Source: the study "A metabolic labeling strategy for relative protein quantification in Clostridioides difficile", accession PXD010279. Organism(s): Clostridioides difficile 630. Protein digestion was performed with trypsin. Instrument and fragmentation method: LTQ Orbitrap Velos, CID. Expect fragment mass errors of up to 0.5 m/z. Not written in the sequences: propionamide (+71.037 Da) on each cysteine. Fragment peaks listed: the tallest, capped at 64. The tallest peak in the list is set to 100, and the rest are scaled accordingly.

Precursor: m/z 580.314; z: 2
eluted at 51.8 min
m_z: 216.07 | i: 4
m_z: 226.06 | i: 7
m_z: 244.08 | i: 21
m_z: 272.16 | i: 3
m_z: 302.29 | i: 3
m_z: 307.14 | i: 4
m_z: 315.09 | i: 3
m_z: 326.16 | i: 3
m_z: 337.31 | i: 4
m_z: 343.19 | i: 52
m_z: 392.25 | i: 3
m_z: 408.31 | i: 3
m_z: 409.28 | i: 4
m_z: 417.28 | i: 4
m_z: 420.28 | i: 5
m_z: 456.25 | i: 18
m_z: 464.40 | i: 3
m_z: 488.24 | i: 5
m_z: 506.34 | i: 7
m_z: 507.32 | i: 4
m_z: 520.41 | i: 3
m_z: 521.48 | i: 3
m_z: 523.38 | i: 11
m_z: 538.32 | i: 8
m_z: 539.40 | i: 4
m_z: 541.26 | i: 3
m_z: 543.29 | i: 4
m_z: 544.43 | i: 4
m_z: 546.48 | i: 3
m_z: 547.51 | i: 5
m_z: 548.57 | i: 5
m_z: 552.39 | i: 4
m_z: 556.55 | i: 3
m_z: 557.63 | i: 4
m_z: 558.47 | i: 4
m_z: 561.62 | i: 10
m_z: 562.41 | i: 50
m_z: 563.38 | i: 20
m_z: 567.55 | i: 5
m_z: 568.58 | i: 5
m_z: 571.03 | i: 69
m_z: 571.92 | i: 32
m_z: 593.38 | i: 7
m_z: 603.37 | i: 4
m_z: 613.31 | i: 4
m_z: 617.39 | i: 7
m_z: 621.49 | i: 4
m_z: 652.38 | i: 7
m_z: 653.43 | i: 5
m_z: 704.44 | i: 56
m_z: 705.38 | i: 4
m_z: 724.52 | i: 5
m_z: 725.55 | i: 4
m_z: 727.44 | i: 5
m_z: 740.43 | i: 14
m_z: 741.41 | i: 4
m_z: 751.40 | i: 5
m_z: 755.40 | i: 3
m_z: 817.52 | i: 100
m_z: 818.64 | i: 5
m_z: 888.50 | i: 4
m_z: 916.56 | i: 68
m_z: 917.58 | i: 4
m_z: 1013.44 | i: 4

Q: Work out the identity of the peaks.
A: 488.24 = y4, 617.39 = y5, 704.44 = y6, 817.52 = y7, 409.28 = y7++, 916.56 = y8, 523.38 = y9++, 244.08 = b2, 343.19 = b3, 456.25 = b4, 543.29 = b5, 226.06 = b2-H2O, 326.16 = b3-NH3, 216.07 = a2, 315.09 = a3, 571.03 = p-H2O++, 705.38 = y6 iso1, 818.64 = y7 iso1, 917.58 = y8 iso1

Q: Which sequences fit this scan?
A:
1. NEVISEDILK, 0.99